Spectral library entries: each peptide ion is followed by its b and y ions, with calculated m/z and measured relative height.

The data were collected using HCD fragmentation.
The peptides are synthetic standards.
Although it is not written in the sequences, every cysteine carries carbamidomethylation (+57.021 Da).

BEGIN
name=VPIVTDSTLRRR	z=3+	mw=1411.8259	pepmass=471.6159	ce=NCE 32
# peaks
[175.119, 23] y1
[197.128, 9] b2
[310.213, 4] b3
[394.746, 17] y6^2
[452.260, 3] y7^2
[502.783, 24] y8^2
[552.318, 100] y9^2
[608.860, 65] y10^2
[625.356, 3] b6
[657.386, 29] y11^2
END

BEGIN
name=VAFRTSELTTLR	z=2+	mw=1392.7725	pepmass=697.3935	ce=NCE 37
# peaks
[171.113, 29] b2
[175.119, 100] y1
[288.203, 14] y2
[389.251, 7] y3
[474.282, 21] b4
[490.298, 14] y4
[503.272, 4] b9^2
[603.382, 36] y5
[612.341, 7] y10^2
[647.859, 7] y11^2
[732.425, 14] y6
[791.405, 54] b7
[819.457, 36] y7
[904.489, 21] b8
[920.505, 79] y8
[1005.536, 14] b9
[1106.584, 18] b10
[1219.668, 7] b11
END

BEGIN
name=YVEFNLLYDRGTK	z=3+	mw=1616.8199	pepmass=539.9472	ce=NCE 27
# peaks
[147.113, 1] y1
[263.139, 12] b2
[370.190, 2] y6^2
[392.182, 2] b3
[426.732, 1] y7^2
[461.283, 4] y4
[483.274, 1] y8^2
[540.296, 9] y9^2
[576.310, 3] y5
[613.830, 16] y10^2
[678.351, 100] y11^2
[727.886, 28] y12^2
[739.373, 13] y6
[852.457, 10] y7
[965.541, 3] y8
[1079.584, 2] y9
END

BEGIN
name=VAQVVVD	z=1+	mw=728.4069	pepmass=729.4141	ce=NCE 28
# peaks
[171.113, 2] b2
[233.113, 3] y2
[299.171, 47] b3
[332.182, 2] y3
[398.240, 82] b4
[431.250, 4] y4
[497.308, 100] b5
[559.309, 5] y5
[596.377, 36] b6
END

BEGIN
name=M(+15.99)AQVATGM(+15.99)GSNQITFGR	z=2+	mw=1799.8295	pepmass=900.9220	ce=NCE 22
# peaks
[175.119, 11] y1
[219.080, 15] b2
[232.140, 65] y2
[347.138, 72] b3
[379.209, 46] y3
[446.207, 88] b4
[480.257, 100] y4
[490.251, 1] y9^2
[517.244, 62] b5
[593.341, 24] y5
[618.292, 36] b6
[642.804, 3] y12^2
[675.313, 9] b7
[678.322, 4] y13^2
[721.399, 12] y6
[727.856, 7] y14^2
[791.886, 41] y15^2
[822.348, 20] b8
[827.404, 3] y16^2
[835.442, 15] y7
[879.370, 7] b9
[922.474, 9] y8
[966.402, 7] b10
[979.496, 43] y9
[1080.445, 5] b11
[1126.531, 16] y10
[1183.552, 68] y11
[1208.503, 9] b12
[1284.600, 77] y12
[1321.588, 30] b13
[1355.637, 88] y13
[1422.635, 9] b14
[1454.706, 31] y14
[1569.704, 11] b15
[1582.764, 4] y15
[1626.725, 3] b16
END

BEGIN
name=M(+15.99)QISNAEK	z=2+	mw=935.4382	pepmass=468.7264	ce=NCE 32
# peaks
[147.113, 61] y1
[276.101, 38] b2
[276.155, 13] y2
[347.193, 12] y3
[389.185, 18] b3
[548.267, 100] y5
[661.352, 78] y6
[789.410, 15] y7
END

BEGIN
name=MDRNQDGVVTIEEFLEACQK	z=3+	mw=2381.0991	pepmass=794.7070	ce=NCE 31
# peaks
[147.113, 18] y1
[275.171, 16] y2
[409.167, 5] b7^2
[435.202, 64] y3
[458.701, 18] b8^2
[506.239, 72] y4
[508.235, 14] b9^2
[558.759, 28] b10^2
[615.301, 7] b11^2
[635.282, 86] y5
[645.277, 11] b5
[679.822, 6] b12^2
[744.343, 10] b13^2
[748.366, 62] y6
[760.304, 33] b6
[817.326, 37] b7
[895.434, 61] y7
[916.394, 100] b8
[1015.463, 65] b9
[1024.477, 46] y8
[1068.523, 5] y18^2
[1116.510, 37] b10
[1153.519, 67] y9
[1229.594, 21] b11
[1266.604, 23] y10
[1358.637, 12] b12
[1367.651, 21] y11
[1487.679, 10] b13
END

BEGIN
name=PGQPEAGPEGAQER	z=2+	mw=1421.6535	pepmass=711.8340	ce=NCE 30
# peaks
[155.081, 8] b2
[175.119, 4] y1
[283.140, 98] b3
[380.193, 2] b4
[393.691, 4] y7^2
[432.220, 2] y3
[503.257, 2] y4
[509.235, 7] b5
[560.279, 9] y5
[570.768, 32] y11^2
[580.273, 9] b6
[634.797, 4] y12^2
[637.294, 4] b7
[786.374, 16] y7
[843.396, 36] y8
[914.433, 28] y9
[1043.475, 7] y10
[1140.528, 100] y11
[1325.608, 6] y13
END

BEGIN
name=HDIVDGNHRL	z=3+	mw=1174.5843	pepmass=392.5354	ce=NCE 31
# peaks
[127.050, 4] b2^2
[132.102, 8] y1
[213.135, 24] y3^2
[253.093, 100] b2
[270.156, 7] y4^2
[288.203, 47] y2
[298.667, 21] y5^2
[356.180, 12] y6^2
[366.177, 87] b3
[405.714, 9] y7^2
[425.262, 29] y3
[465.246, 21] b4
[539.305, 15] y4
[580.273, 11] b5
[596.326, 39] y5
[637.294, 6] b6
[711.353, 43] y6
[810.422, 27] y7
END

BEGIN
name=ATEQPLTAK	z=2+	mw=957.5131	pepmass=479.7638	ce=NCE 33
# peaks
[147.113, 43] y1
[173.092, 21] b2
[218.150, 14] y2
[265.171, 6] y5^2
[302.135, 2] b3
[319.198, 27] y3
[432.282, 8] y4
[444.245, 11] y8^2
[529.334, 100] y5
[657.393, 11] y6
[786.436, 31] y7
[887.483, 8] y8
END

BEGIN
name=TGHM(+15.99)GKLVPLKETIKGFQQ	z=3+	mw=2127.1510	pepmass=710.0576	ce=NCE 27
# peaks
[147.076, 73] y1
[275.135, 18] y2
[296.135, 55] b3
[420.723, 36] b8^2
[443.171, 18] b4
[469.250, 9] b9^2
[525.792, 27] b10^2
[539.798, 27] y9^2
[589.839, 36] b11^2
[607.320, 36] y5
[628.287, 9] b6
[644.867, 100] y11^2
[654.361, 27] b12^2
[694.401, 9] y12^2
[704.884, 18] b13^2
[720.404, 18] y6
[741.371, 18] b7
[761.427, 9] b14^2
[821.452, 36] y7
[825.474, 9] b15^2
[840.440, 82] b8
[843.501, 18] y15^2
[917.019, 27] y16^2
[927.519, 18] b17^2
[950.494, 73] y8
[991.548, 36] b18^2
[1050.576, 18] b10
[1078.589, 27] y9
[1288.726, 27] y11
END